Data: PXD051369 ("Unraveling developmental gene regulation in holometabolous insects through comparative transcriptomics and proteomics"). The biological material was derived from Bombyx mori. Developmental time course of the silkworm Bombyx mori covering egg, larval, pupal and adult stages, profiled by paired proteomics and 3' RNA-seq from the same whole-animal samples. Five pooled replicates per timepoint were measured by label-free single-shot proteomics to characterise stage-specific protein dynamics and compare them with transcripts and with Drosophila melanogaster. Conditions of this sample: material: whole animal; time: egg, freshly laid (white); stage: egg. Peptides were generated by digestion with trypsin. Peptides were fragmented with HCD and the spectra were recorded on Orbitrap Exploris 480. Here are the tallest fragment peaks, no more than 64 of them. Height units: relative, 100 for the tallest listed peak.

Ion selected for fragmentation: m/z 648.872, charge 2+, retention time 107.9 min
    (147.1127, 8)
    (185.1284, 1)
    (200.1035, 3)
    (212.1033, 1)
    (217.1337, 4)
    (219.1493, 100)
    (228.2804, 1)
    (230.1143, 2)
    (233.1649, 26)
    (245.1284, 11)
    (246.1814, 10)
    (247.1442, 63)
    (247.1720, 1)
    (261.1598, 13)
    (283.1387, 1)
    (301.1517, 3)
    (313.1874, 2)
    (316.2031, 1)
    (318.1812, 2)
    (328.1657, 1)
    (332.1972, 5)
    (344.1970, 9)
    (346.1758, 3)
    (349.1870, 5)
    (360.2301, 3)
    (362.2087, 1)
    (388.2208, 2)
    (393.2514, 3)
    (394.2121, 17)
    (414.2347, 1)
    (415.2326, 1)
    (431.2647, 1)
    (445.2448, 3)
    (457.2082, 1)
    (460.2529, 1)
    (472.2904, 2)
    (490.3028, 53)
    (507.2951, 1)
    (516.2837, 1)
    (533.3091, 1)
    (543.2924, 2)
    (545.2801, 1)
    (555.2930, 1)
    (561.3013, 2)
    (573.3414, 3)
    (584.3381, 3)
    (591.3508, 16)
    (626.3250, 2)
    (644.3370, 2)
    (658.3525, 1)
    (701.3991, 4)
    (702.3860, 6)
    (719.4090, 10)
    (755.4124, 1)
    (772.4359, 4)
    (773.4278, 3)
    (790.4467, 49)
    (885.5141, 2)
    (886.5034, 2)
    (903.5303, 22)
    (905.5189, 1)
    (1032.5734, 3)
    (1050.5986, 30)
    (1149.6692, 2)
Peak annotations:
* 219.1493 = a2
* 247.1442 = b2
* 490.3028 = y4
* 790.4467 = y7
* 1050.5986 = y9
* 233.1649 = int FL-CO
* 903.5303 = y8
* 394.2121 = b3
* 591.3508 = y5
* 261.1598 = int FL
* 245.1284 = int PF
* 719.4090 = y6
* 246.1814 = y2
* 344.1970 = int PFV
* 147.1127 = y1
* 702.3860 = y6-NH3
* 332.1972 = int FLA
* 772.4359 = y7-H2O
* 701.3991 = y6-H2O
* 217.1337 = int PF-CO
* 301.1517 = int AQT
* 445.2448 = int TPFV
* 346.1758 = int TPF
* 200.1035 = int AQ
* 573.3414 = y5-H2O
* 393.2514 = y3
* 360.2301 = int VFL
* 886.5034 = y8-NH3
* 230.1143 = int QT
* 885.5141 = y8-H2O
* 313.1874 = int LAQ
* 1149.6692 = y10
* 472.2904 = y4-H2O
* 460.2529 = int FLAQ
* 507.2951 = b4
* 185.1284 = int LA
* 212.1033 = int QT-H2O
* 414.2347 = int LAQT
* 328.1657 = int TPF-H2O
* 283.1387 = int AQT-H2O
* 431.2647 = int VFLA
Proposed sequence: FVFLAQTPFVK (confident)
Modifications: none | Intensity explained: 92% | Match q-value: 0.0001